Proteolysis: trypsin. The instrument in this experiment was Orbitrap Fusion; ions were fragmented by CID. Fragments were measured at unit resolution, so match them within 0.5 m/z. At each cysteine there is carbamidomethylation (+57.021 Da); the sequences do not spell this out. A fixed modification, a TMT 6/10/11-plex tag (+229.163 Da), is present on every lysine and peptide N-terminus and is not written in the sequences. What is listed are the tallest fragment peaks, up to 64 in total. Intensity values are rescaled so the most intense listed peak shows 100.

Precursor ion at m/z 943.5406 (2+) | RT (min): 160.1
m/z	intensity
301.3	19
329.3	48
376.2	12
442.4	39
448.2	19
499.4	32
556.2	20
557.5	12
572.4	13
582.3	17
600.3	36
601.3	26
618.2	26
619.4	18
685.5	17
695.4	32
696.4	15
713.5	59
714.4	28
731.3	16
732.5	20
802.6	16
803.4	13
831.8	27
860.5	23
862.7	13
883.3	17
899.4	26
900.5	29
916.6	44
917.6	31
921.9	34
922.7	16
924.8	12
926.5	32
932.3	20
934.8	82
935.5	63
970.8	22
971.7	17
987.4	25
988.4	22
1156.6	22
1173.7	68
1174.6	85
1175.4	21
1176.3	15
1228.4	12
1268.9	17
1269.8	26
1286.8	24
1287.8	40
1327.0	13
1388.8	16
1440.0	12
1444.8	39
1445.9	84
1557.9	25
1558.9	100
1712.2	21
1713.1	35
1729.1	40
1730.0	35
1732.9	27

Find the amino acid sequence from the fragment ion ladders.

Since the precursor at m/z 943.5406 has charge 2+, its neutral mass is 1885.067 Da.

The y ions, taken from the C-terminus, build up from water plus a proton (19.018):
y? 448.2: +429.2 = residues not identified by this step
y? 731.3: +283.1 = a gap consistent with P + W
y? 802.6: +71.3 = A
y? 916.6: +114.0 = N
y? 987.4: +70.8 = A
y? 1173.7: +186.3 = W
y? 1286.8: +113.1 = L/I
y? 1444.8: +158.0 = a gap consistent with A + S, or G + T
y? 1557.9: +113.1 = L/I
Taking the last y ion from MH+ leaves 328.2 = V with the terminal +229.16

b ladder from the N-terminus, baseline proton = 1.007:
b1 329.3: +328.3 = V with the terminal +229.16
b2 442.4: +113.1 = L/I
b3 499.4: +57.0 = G
b5 713.5: +214.1 = a gap consistent with D + V, or L/I + T
b7 970.8: +257.3 = a gap consistent with A + W, or C(+57.02) + P, or E + Q, or R + T
b? 1268.9: +298.1 = residues not identified by this step

Between the cleavages of b 499.4 and y 1286.8, by the precursor mass: 100.9 = T
Between the cleavages of b 1268.9 and y 731.3, by the precursor mass: 113.1 = L/I
Between the cleavages of b 1268.9 and y 448.2, by the precursor mass: 170.0 = a gap consistent with A + V, or G + L/I

Putting the steps together: VLGTLWANAL(170.0 Da)(429.2 Da). This is not a full sequence. I and L are not distinguished.

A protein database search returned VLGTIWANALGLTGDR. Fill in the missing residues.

- GL: calculated 170.106, observed 170.0
- TGDR: calculated 429.197, observed 429.2
Peptide mass: 1885.062 Da (calculated).

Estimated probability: 0.99
Matched peaks: y(4) 448.2, y(7) 731.3, y(8) 802.6, y(9) 916.6, y(10) 987.4, y(11) 1173.7, y(12) 1286.8, y(14) 1444.8, y(15) 1557.9, b(1) 329.3, b(2) 442.4, b(3) 499.4, b(5) 713.5, b(7) 970.8, b(10) 1268.9, y(11)-NH3 1156.6, a(1) 301.3, a(4) 572.4, a(5) 685.5, b(4) or y(6)-H2O 600.3, y(9)-NH3 or b(6) 899.4, parent-H2O^2 934.8, parent-NH3^2 935.5, y(9) iso1 917.6, b(7) iso1 971.7